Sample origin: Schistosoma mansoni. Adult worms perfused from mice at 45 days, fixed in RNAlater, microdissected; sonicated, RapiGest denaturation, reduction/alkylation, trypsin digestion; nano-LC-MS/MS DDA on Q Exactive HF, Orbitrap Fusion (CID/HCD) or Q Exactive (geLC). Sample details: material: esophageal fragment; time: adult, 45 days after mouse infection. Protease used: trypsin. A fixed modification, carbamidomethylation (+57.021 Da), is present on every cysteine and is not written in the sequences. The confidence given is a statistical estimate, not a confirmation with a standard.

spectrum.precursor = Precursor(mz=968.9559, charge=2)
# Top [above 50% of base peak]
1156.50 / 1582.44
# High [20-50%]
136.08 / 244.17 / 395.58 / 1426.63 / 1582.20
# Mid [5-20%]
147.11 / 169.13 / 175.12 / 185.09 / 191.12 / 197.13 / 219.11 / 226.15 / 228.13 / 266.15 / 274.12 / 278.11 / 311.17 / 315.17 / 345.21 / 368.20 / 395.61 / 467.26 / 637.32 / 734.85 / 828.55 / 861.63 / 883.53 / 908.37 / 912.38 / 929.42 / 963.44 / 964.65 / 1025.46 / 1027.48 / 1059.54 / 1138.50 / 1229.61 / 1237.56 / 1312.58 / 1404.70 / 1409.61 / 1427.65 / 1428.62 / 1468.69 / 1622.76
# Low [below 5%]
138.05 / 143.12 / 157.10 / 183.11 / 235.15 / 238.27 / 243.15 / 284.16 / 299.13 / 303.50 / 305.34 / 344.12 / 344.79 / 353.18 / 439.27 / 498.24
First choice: INSPVNGVMLCDYETPK
Probability correct: 90%
Not ruled out: none
Mods: only the fixed ones
Theoretical neutral mass: 1935.9070 Da
Intensity explained: 57%
Backbone bonds with an ion: 11 of 16
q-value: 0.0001
Precursor neutral mass: 1935.897 Da
Peaks accounted for: imm Y (136.08) | y1+ (147.11) | int. GV (157.10) | int. PV-CO (169.13) | int. SP (185.09) | int. PV (197.13) | y2-H2O+ (226.15) | b2+ (228.13) | y2+ (244.17) | int. SPV-H2O (266.15) | int. SPV (284.16) | int. NSP (299.13) | int. PVN (311.17) | b3+ (315.17) | y3+ (345.21) | int. PVNG (368.20) | int. PVNGV (467.26) | y5+ (637.32) | y7+ (912.38) | y8+ (1025.46) | y9-H2O+ (1138.50) | y9+ (1156.50) | y10-H2O+ (1237.56) | y11+ (1312.58) | y12-NH3+ (1409.61) | y12+ (1426.63) | y14+ (1622.76)